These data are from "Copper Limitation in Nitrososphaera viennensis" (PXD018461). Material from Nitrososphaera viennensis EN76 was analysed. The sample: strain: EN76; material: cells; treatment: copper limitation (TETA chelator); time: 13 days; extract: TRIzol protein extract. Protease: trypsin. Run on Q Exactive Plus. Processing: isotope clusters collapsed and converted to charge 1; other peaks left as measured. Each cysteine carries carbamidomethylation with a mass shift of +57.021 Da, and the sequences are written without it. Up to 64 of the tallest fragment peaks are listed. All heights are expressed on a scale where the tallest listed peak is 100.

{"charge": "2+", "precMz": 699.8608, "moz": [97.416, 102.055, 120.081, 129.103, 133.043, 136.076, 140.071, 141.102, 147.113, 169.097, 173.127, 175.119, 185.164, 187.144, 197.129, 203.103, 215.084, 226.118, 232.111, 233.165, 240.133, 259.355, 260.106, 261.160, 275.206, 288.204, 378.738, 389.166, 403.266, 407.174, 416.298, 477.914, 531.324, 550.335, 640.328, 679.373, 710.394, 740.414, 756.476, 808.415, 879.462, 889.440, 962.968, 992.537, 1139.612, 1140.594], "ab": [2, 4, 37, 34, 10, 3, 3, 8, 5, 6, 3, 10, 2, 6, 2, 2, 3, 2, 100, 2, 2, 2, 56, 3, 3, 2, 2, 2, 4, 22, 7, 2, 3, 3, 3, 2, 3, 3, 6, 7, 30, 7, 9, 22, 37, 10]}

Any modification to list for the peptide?
No modifications to list.

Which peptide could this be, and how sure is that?
1. CVFLAEEFGAKK | near certain, 99%

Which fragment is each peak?
* 102.055 = imm(E)
* 120.081 = imm(F)
* 129.103 = y1-H2O
* 133.043 = a1
* 147.113 = y1
* 232.111 = a2
* 233.165 = internal-FL-CO
* 260.106 = b2
* 261.160 = internal-FL
* 275.206 = y2
* 389.166 = b3-H2O
* 403.266 = y4
* 407.174 = b3
* 550.335 = y5
* 679.373 = y6
* 808.415 = y7
* 879.462 = y8
* 992.537 = y9
* 1139.612 = y10